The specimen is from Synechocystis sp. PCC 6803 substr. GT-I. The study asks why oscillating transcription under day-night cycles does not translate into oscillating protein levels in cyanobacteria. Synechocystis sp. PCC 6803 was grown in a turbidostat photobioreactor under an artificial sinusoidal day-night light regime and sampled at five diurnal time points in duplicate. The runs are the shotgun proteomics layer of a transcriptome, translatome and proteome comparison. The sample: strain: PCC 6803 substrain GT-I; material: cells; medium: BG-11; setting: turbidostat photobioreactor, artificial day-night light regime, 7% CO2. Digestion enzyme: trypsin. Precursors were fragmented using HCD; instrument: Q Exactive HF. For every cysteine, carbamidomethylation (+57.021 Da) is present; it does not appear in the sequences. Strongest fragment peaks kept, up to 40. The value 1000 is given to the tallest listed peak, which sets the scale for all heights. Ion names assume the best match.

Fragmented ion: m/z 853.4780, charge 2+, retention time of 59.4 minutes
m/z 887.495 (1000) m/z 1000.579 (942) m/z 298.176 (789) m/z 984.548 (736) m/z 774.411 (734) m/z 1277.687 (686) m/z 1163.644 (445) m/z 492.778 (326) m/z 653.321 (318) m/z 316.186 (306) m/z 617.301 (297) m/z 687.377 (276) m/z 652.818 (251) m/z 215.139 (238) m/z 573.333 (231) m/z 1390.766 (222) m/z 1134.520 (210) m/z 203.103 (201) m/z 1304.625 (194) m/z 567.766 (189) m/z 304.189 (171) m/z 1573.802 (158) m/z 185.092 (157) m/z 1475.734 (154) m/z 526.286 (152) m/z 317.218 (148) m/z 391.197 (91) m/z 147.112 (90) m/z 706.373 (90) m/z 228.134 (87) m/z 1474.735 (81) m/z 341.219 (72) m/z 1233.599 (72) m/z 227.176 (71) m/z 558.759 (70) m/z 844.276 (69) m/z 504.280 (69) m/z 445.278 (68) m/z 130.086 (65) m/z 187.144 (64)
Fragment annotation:
* 147.112 = y1
* 317.218 = y3
* 445.278 = y4
* 573.333 = y5
* 687.377 = y6
* 774.411 = y7
* 887.495 = y8
* 1000.579 = y9
* 1163.644 = y10
* 1277.687 = y11
* 1390.766 = y12
* 203.103 = b2
* 316.186 = b3
* 706.373 = b6
* 130.086 = y1-NH3
* 185.092 = b2-H2O
* 298.176 = b3-H2O
* 526.286 = b5-NH3
* 187.144 = internal TL-CO
* 215.139 = internal TL
* 227.176 = internal LL
* 228.134 = internal LN
* 341.219 = internal LLN
* 391.197 = internal LNY
* 504.280 = internal LLNY
Shortlist:
  TTLLNYILSNQQGLK, 99%
Modifications: none | Molecular formula: C76H128N20O24 | Calculated monoisotopic mass: 1704.9410 Da | Precursor error: +0.2 ppm | Explained intensity: 69% | Bond coverage: 12 of 14 | From protein: 47 kD protein (slr0609, P74756) | Position in protein: 35-49 | Protein's organism: Synechocystis sp. | Observed mass: 1704.941 Da